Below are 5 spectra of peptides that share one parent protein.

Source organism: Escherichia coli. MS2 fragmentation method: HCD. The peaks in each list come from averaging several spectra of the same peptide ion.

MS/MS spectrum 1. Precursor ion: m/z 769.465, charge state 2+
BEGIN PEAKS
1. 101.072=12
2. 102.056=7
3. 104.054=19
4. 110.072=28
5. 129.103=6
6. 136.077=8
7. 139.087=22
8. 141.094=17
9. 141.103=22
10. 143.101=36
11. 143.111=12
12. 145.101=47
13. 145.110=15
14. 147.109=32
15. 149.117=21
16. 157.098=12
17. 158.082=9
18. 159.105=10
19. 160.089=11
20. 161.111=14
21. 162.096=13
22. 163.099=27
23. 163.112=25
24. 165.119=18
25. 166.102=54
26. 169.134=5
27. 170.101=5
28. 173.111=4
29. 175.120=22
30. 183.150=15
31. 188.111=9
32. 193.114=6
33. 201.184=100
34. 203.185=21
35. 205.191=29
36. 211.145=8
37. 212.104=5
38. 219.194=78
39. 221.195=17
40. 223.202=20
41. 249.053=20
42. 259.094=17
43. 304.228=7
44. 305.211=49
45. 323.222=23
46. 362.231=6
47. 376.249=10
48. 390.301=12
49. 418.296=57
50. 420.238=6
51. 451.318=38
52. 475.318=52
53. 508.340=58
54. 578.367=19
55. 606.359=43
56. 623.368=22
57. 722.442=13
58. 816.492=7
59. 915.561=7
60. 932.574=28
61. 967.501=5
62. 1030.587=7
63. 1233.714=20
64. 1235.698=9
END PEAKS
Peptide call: [+304.2054]-IGMPIVN[+0.9840]GK[+304.2054] (almost certain)
Fragment matches: [(451.318, "y1"), (508.340, "y2"), (623.368, "y3"), (722.442, "y4"), (932.574, "y6"), (418.296, "b1"), (475.318, "b2"), (606.359, "b3"), (816.492, "b5"), (915.561, "b6"), (1030.587, "b7"), (390.301, "a1"), (578.367, "a3"), (104.054, "immonium M"), (305.211, "whole tag")]

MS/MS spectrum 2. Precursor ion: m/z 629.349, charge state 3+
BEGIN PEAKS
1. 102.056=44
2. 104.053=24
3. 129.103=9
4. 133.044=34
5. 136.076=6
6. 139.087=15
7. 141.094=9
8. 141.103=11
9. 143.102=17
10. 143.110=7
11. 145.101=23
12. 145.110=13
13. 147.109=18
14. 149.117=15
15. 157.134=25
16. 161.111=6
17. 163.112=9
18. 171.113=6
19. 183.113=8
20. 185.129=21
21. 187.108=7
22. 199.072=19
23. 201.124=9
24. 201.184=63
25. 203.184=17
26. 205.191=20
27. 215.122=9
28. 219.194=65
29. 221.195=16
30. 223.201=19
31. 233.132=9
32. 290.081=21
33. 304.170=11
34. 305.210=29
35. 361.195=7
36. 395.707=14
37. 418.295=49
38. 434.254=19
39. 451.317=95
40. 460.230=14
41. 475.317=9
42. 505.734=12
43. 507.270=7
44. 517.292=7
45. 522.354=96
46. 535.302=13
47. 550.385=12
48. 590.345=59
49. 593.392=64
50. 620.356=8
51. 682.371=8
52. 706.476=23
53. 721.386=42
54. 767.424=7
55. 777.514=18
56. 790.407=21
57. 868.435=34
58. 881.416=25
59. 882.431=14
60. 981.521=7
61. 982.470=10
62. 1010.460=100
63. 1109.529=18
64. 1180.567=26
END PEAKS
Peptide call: [+304.2054]-IGDMC[+57.0215]EVALAAK[+304.2054] (almost certain)
Fragment matches: [(451.317, "y1"), (522.354, "y2"), (593.392, "y3"), (706.476, "y4"), (777.514, "y5"), (418.295, "b1"), (475.317, "b2"), (590.345, "b3"), (721.386, "b4"), (881.416, "b5"), (1010.460, "b6"), (1109.529, "b7"), (1180.567, "b8"), (982.470, "a6"), (157.134, "int. AL-28"), (171.113, "int. VA"), (185.129, "int. AL"), (290.081, "int. C[+57.0215]E"), (102.056, "immonium E"), (104.053, "immonium M"), (133.044, "immonium C(cam)"), (305.210, "whole tag"), (882.431, "b5 isotope")]

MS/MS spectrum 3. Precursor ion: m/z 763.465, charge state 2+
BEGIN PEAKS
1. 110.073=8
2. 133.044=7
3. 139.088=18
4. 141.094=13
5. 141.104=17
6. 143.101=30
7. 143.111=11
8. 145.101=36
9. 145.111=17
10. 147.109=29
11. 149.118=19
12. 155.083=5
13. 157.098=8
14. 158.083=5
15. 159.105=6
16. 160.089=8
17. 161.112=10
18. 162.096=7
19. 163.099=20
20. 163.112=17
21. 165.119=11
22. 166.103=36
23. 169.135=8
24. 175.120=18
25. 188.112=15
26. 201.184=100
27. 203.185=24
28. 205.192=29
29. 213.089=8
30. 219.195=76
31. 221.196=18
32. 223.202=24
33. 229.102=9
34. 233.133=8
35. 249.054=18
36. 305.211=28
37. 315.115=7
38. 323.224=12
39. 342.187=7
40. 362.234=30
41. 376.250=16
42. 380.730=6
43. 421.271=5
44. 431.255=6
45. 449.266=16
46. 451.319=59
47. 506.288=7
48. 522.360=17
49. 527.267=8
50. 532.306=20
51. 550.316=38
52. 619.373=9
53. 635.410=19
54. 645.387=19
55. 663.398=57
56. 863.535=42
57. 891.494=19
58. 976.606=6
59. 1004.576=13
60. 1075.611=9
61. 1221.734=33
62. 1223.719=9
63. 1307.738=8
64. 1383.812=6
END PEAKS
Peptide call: [+304.2054]-GSTLPMLAK[+304.2054] (almost certain)
Fragment matches: [(451.319, "y1"), (522.360, "y2"), (863.535, "y5"), (976.606, "y6"), (362.234, "b1"), (449.266, "b2"), (550.316, "b3"), (663.398, "b4"), (891.494, "b6"), (1004.576, "b7"), (1075.611, "b8"), (431.255, "b2-18"), (532.306, "b3-18"), (645.387, "b4-18"), (421.271, "a2"), (635.410, "a4"), (342.187, "int. LPM"), (305.211, "whole tag")]

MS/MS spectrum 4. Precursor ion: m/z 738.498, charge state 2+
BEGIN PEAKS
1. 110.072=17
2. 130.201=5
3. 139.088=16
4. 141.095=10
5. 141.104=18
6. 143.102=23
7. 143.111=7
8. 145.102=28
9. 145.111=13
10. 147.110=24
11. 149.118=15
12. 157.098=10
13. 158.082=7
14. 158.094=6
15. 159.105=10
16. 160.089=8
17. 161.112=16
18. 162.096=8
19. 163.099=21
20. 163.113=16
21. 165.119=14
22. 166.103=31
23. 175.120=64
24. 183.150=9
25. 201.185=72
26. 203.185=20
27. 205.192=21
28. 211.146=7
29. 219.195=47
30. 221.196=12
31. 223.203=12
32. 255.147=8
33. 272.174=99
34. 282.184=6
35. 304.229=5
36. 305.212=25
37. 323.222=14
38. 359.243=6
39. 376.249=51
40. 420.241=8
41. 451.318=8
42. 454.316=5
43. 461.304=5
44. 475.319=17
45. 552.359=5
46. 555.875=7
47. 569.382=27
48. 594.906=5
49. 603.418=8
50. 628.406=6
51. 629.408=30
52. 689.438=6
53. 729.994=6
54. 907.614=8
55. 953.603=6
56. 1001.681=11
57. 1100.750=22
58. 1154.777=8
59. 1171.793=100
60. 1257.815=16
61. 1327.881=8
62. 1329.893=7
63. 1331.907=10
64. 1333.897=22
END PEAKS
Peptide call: [+304.2054]-AVK[+304.2054]PIALR (almost certain)
Fragment matches: [(175.120, "y1"), (359.243, "y3"), (569.382, "y5"), (1001.681, "y6"), (1100.750, "y7"), (376.249, "b1"), (475.319, "b2"), (907.614, "b3"), (594.906, "b6^2"), (158.094, "y1-17"), (454.316, "y4-18"), (552.359, "y5-17"), (1171.793, "b6-17"), (729.994, "parent-17^2"), (282.184, "int. PIA"), (305.212, "whole tag")]

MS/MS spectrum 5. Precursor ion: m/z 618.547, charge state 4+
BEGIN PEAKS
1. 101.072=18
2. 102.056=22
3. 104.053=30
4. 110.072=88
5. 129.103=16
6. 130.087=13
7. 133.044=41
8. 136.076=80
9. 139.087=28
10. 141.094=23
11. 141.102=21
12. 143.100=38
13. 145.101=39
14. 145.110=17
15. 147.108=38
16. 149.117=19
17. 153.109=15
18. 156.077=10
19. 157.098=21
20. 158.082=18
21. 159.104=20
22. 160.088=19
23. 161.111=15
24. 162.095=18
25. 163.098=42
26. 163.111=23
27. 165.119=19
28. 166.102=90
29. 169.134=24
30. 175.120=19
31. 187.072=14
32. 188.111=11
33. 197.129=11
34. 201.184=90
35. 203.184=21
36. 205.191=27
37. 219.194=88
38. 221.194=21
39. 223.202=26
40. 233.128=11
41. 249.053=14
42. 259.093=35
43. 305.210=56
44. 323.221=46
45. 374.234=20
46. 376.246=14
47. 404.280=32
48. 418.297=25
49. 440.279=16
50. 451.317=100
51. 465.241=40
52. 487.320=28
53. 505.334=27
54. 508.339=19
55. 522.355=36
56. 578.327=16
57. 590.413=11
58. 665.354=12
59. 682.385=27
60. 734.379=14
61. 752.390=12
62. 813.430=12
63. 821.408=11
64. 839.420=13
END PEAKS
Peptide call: [+304.2054]-C[+57.0215]LSSSPVGNC[+57.0215]YEMC[+57.0215]AK[+304.2054] (almost certain)
Fragment matches: [(451.317, "y1"), (522.355, "y2"), (682.385, "y3"), (813.430, "y4"), (465.241, "b1"), (578.327, "b2"), (665.354, "b3"), (752.390, "b4"), (839.420, "b5"), (505.334, "y2-17"), (734.379, "b4-18"), (821.408, "b5-18"), (102.056, "immonium E"), (104.053, "immonium M"), (133.044, "immonium C(cam)"), (136.076, "immonium Y"), (305.210, "whole tag")]

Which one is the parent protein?
NAD-dependent dihydropyrimidine dehydrogenase subunit PreA (preA, P25889).

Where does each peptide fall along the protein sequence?
CLSSSPVGNCYEMCAK (20-35), GSTLPMLAK (166-174), IGDMCEVALAAK (179-190), IGMPIVNGK (215-223), AVKPIALR (233-240).

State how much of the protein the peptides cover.
The peptides include 54 of the 411 residues of the protein (13%).